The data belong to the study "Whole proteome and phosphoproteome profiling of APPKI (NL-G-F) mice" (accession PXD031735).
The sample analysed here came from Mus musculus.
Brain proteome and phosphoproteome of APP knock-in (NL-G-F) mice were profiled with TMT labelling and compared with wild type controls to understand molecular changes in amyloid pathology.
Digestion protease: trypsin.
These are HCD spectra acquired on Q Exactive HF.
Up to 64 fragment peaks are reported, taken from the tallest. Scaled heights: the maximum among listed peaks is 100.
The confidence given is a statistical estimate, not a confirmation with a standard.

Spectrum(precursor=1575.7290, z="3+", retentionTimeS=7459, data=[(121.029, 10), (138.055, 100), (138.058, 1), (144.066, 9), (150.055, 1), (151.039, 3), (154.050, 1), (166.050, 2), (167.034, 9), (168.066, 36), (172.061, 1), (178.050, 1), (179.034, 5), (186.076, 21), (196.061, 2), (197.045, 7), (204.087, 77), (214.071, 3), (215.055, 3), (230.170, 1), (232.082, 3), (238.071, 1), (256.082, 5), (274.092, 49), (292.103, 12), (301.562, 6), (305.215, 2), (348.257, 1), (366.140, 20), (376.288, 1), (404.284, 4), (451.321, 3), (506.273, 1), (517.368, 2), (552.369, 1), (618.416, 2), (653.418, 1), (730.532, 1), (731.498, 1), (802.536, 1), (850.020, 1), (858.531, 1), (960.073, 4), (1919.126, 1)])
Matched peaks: 138.06 [ox HexNAc fragment]; 144.07 [ox HexNAc fragment]; 168.07 [ox HexNAc-2H2O]; 186.08 [ox HexNAc-H2O]; 204.09 [ox HexNAc]; 274.09 [ox NeuAc-H2O]; 292.10 [ox NeuAc]; 305.22 [tag ion]; 366.14 [ox HexHexNAc]; 376.29 [a1]; 404.28 [b1]; 451.32 [y1]; 517.37 [b2]; 552.37 [y2]; 618.42 [b3]; 653.42 [y3]; 731.50 [b4]; 802.54 [b5]; 858.53 [Y0(2+)]; 960.07 [Y1(2+)]; 1919.13 [Y1]
Match: [+304.2071]-VLTLANFTTK[+304.2071] plus an N-glycan near 3009 Da; its composition is open
Probability correct: 0.90
Runners-up: none
Observed mass: 4724.165 Da